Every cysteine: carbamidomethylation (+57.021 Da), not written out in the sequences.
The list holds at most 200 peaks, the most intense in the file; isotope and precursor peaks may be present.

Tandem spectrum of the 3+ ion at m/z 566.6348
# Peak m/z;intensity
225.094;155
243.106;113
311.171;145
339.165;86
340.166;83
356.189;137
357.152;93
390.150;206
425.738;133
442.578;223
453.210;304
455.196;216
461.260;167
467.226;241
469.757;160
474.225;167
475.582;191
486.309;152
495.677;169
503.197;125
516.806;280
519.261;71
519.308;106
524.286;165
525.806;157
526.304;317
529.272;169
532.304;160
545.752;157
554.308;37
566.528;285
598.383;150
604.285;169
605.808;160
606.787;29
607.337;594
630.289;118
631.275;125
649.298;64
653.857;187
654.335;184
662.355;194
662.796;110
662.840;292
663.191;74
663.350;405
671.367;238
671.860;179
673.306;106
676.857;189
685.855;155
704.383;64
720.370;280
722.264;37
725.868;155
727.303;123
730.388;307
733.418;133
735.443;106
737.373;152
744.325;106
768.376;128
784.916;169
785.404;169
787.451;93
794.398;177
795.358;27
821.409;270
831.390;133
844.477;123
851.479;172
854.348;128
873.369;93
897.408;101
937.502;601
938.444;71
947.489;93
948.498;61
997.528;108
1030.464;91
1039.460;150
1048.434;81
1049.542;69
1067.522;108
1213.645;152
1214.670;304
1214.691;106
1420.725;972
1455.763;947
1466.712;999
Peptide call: EINQYISDHIGPIAK, secure
Modified residues: none
Calculated monoisotopic mass: 1696.8784 Da
Error: +2.4 ppm
Intensity explained: 27%
Cleavages seen: 9 of 14
Protein match: Acetate--CoA ligase (SAMN05444388_110127, A0A1M5SU46)
Organism: Flavobacterium johnsoniae
Precursor neutral mass: 1696.883 Da
Annotated peaks: 598.383 y6, 735.443 y7, 425.738 y8²⁺, 937.502 y9, 525.806 y10²⁺, 1213.645 y11, 607.337 y11²⁺, 671.367 y12²⁺, 1455.763 y13, 784.916 y14²⁺, 662.355 y12-H2O²⁺, 662.840 y12-NH3²⁺, 339.165 b3-H2O, 467.226 b4-H2O, 630.289 b5-H2O, 631.275 b5-NH3, 831.390 b7-NH3, 356.189 int. INQ

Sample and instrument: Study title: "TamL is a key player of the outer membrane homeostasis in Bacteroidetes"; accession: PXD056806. Origin (species): Flavobacterium johnsoniae. Recorded for this sample: medium: CYE medium. The proteins were cleaved with trypsin. Instrument of acquisition: timsTOF Pro.